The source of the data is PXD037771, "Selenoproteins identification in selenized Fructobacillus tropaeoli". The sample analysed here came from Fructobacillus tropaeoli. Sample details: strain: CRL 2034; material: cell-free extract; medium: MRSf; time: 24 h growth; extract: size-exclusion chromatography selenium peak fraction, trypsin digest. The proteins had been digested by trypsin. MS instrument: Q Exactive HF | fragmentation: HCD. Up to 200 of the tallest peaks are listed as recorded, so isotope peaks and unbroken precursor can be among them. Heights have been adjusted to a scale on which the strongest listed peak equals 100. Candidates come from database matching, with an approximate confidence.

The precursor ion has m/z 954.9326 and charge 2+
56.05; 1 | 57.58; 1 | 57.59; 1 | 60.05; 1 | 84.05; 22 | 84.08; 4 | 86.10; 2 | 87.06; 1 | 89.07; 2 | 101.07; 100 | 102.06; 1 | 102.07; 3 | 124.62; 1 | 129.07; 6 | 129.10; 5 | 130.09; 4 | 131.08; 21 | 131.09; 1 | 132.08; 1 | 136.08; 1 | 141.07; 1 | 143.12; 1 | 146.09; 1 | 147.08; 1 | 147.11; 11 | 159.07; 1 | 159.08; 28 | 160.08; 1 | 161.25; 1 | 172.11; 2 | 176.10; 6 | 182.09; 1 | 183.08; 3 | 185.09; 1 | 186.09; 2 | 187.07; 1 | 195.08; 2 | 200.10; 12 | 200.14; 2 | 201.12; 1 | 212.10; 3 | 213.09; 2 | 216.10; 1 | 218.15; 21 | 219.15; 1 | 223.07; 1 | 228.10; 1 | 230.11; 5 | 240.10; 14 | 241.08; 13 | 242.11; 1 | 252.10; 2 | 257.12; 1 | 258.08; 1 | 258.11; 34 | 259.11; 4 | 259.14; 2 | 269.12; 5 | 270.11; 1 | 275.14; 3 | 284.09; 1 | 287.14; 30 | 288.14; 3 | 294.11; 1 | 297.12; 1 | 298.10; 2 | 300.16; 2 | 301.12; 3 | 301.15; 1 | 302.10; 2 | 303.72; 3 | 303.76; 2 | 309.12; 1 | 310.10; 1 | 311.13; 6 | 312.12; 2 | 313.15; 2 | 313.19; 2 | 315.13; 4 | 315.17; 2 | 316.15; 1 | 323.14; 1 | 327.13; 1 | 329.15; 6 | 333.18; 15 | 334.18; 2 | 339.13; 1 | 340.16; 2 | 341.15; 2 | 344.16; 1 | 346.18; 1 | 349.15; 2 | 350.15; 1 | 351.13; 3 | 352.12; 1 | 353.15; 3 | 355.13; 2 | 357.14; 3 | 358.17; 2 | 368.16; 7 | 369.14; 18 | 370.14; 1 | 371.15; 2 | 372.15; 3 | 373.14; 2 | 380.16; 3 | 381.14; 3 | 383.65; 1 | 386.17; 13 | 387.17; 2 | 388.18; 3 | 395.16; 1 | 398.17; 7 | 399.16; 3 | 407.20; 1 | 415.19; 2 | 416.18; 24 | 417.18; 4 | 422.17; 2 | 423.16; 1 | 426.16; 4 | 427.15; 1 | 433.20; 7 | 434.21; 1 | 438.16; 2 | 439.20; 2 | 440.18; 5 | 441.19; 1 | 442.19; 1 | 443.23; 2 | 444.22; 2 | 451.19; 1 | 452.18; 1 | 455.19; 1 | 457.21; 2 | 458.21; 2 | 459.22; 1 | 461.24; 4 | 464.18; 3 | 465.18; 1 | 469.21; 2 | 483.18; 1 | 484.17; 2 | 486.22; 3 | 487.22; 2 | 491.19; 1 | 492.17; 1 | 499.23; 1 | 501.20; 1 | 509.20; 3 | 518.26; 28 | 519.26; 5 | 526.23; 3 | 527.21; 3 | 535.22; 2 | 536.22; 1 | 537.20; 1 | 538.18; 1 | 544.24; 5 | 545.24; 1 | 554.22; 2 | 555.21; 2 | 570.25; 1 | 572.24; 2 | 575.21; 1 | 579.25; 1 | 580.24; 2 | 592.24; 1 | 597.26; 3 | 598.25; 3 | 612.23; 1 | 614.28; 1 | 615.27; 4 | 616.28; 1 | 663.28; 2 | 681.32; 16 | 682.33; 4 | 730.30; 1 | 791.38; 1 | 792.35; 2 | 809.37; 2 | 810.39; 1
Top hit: SAQEQADADLAQYGQDAK (firm)
Modifications: none
Molecular formula: C78H121N23O33
Theoretical neutral mass: 1907.8497 Da
Precursor mass error: +0.5 ppm
Explained intensity: 67%
Bond coverage: 13 of 17
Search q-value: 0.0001
Protein: Exopolysaccharide export protein/domain GumC/Wzc1 (GumC) (R53137_KAKDMLNK_00104, A0ABN9YNG7)
Stretches of unproven order: S1-A2, A8-A11
What each peak is:
a1 60.05
immonium E-H2O 84.05
immonium K-NH3 84.08
immonium L/I 86.10
immonium Q 101.07
immonium E 102.06
immonium Q 13C 102.07
y1-H2O 129.10
y1-NH3 130.09
a2 131.08
a2 13C 132.08
immonium Y 136.08
b2-H2O 141.07
y1 147.11
b2 159.08
b2 13C 160.08
y2-H2O 200.14
y2-NH3 201.12
y2 218.15
y2 13C 219.15
internal ADA 258.11
internal ADA 13C 259.11
a3 259.14
b3-H2O 269.12
b3-NH3 270.11
b3 287.14
b3 13C 288.14
internal ADL 300.16
internal GQD 301.12
internal DAD 302.10
internal AQE-H2O 311.13
internal LAQ 313.19
internal QAD 315.13
y3-H2O 315.17
y3-NH3 316.15
internal AQE 329.15
y3 333.18
y3 13C 334.18
internal QYG 349.15
internal QEQ-H2O 368.16
internal GQDA 372.15
internal QEQ 386.17
internal QEQ 13C 387.17
a4 388.18
b4-H2O 398.17
b4 416.18
b4 13C 417.18
y4-H2O 443.23
internal AQEQ 457.21
internal AQEQ 13C 458.21
y4 461.24
internal YGQD 464.18
y5 518.26
y5 13C 519.26
b5-H2O 526.23
b5-NH3 527.21
b5 544.24
b5 13C 545.24
b6-H2O 597.26
b6-NH3 598.25
b6 615.27
b6 13C 616.28
y6 681.32
y6 13C 682.33
b7 730.30
y7-NH3 792.35
y7 809.37